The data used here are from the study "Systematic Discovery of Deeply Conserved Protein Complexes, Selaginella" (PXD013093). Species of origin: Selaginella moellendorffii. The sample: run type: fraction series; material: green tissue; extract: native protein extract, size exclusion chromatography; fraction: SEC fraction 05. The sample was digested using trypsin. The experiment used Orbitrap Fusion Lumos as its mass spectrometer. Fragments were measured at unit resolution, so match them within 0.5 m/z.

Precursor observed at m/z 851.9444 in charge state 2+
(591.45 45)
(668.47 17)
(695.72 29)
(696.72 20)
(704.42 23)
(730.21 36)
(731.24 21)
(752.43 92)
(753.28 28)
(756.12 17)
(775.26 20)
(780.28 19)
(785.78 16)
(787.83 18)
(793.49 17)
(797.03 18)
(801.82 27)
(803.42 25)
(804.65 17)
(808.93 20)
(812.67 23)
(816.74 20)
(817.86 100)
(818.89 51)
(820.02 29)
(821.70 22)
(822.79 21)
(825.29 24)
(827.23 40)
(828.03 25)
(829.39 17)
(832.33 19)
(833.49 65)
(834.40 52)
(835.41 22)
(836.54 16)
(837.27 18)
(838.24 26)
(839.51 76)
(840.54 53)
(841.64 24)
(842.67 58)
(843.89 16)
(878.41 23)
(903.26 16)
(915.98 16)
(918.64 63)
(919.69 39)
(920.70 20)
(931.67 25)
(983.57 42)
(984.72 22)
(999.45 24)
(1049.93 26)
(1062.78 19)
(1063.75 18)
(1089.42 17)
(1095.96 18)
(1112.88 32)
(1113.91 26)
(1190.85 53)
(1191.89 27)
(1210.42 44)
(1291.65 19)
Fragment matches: y10 at 1190.85 | y5 at 591.45 | b10 at 1112.88 | y10 iso1 at 1191.89 | b10 iso1 at 1113.91 | y8 at 931.67 | y6 at 704.42 | y9 at 1062.78
Best hit: LGQTLQMQVLSVDDR - 0.90
Mods: none; Molecular formula: C71H123N21O25S; Matched intensity: 13%; Bonds covered: 5 of 14; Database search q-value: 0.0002; Protein match: Importin N-terminal domain-containing protein (SELMODRAFT_158150, D8STL4); Species: Selaginella moellendorffii; Measured neutral mass: 1701.874 Da; Order not shown by the fragments: L1-L5, Q8-V9, S11-R15